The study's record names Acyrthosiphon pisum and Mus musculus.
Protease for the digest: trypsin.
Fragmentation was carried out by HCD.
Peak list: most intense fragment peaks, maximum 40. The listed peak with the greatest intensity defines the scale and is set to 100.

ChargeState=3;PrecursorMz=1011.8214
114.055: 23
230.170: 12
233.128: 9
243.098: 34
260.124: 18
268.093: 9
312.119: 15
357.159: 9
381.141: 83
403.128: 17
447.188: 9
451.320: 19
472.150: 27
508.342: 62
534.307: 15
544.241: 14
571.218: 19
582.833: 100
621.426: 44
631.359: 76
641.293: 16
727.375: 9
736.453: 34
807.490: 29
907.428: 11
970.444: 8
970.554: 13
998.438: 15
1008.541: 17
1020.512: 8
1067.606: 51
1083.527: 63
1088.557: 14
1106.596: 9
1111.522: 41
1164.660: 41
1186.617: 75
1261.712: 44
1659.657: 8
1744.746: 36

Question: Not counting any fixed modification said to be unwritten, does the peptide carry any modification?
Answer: Yes, the peptide carries acetylation on the N-terminus, carbamidomethylation on C3, carbamidomethylation on C4, carbamidomethylation on C8, carbamidomethylation on C13 and a TMTpro tag on K23.

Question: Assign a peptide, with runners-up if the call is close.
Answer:
  (ac)-AEC(cam)C(cam)VPVC(cam)PRPMC(cam)IPPPYADLGK(tmtpro): 99%

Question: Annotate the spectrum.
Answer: [(114.055, "b1+"), (243.098, "b2+"), (357.159, "internal-C(cam)VP"), (403.128, "b3+"), (447.188, "internal-PYAD"), (451.320, "y1+"), (508.342, "y2+"), (534.307, "y7++"), (544.241, "internal-PPYAD"), (582.833, "y8++"), (621.426, "y3+"), (631.359, "y9++"), (641.293, "internal-PPPYAD"), (736.453, "y4+"), (807.490, "y5+"), (970.554, "y6+"), (1008.541, "y15++"), (1067.606, "y7+"), (1088.557, "y16++"), (1164.660, "y8+"), (1186.617, "y18++"), (1261.712, "y9+"), (1659.657, "b13+")]

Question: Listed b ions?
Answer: b1, b2, b3 and b13.